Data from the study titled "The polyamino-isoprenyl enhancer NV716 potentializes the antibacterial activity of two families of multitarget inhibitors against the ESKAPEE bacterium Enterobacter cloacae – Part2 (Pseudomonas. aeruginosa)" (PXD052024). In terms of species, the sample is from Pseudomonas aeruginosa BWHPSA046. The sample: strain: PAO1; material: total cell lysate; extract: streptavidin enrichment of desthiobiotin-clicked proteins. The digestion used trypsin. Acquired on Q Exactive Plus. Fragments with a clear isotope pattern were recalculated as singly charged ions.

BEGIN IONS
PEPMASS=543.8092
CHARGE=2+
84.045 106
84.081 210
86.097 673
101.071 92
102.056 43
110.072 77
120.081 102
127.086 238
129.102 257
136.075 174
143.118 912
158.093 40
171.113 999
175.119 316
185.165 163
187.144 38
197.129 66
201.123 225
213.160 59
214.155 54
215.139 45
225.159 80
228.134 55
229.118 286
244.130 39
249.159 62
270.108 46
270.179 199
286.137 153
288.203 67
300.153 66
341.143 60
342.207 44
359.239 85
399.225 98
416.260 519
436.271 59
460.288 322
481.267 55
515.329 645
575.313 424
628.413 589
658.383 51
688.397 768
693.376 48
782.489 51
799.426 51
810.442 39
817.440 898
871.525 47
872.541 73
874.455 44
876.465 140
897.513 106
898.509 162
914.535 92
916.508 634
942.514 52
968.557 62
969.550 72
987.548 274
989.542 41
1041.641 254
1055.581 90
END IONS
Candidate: VAVEIDTALR
How sure: very high, 99%
Calculated monoisotopic mass: 1085.6081 Da; Mass error: -3.9 ppm; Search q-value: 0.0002; From protein: DNA 3'-5' helicase II (DT376_02095, A0A367MH91); Position in protein: 641-650; Species: Pseudomonas aeruginosa; Observed mass: 1085.604 Da
Peaks accounted for: 171.11 b2 | 143.12 a2 | 817.44 y7 | 688.40 y6 | 86.10 immonium L/I | 916.51 y8 | 575.31 y5 | 460.29 y4 | 175.12 y1 | 229.12 VE internal | 987.55 y9 | 201.12 VE-CO internal | 270.18 b3 | 84.05 immonium E-H2O | 399.23 b4 | 359.24 y3 | 288.20 y2 | 300.15 AVE internal | 102.06 immonium E | 158.09 y1-NH3